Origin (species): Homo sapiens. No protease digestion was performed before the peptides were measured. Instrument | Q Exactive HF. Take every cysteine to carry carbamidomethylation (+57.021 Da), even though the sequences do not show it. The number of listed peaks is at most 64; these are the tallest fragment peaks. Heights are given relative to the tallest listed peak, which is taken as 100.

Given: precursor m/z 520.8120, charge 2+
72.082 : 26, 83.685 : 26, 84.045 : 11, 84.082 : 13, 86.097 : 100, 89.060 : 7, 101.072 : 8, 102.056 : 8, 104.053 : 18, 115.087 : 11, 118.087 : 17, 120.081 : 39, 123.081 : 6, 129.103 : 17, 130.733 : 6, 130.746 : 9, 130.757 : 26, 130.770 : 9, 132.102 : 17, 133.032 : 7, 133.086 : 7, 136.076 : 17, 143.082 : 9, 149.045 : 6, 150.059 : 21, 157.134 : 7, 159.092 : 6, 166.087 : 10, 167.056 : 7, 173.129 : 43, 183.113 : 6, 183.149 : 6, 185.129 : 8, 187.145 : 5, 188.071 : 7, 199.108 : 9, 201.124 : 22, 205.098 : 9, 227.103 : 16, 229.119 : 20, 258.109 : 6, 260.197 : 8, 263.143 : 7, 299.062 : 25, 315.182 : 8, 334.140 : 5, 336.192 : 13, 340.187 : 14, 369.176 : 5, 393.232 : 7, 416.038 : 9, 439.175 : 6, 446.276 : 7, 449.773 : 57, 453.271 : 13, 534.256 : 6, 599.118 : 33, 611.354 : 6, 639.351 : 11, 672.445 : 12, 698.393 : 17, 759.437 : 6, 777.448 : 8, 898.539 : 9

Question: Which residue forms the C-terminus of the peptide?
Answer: Leucine or isoleucine, symbol L/I.

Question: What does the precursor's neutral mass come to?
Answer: With 1.00728 as the proton mass, (m/z − 1.00728) × 2 = 1039.609 Da.

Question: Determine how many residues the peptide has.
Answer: Length: 9 residues.

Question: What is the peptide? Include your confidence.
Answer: AAPEIIWKL
Probability correct: 0.99

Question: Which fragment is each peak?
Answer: 84.045 Imm-E-18, 84.082 Imm-K-17, 86.097 Imm-L/I, 102.056 Imm-E, 115.087 a2, 132.102 y1, 143.082 b2, 159.092 Imm-W, 260.197 y2, 340.187 internal-PEI, 369.176 b4, 446.276 y3, 449.773 y7^2, 453.271 internal-PEII, 639.351 internal-PEIIW, 672.445 y5, 898.539 y7

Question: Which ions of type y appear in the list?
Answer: y1, y2, y3, y5 and y7.

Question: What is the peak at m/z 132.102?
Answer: The ion y1 accounts for m/z 132.102: the last residue (L), charge 1+.

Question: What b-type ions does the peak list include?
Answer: b2 and b4.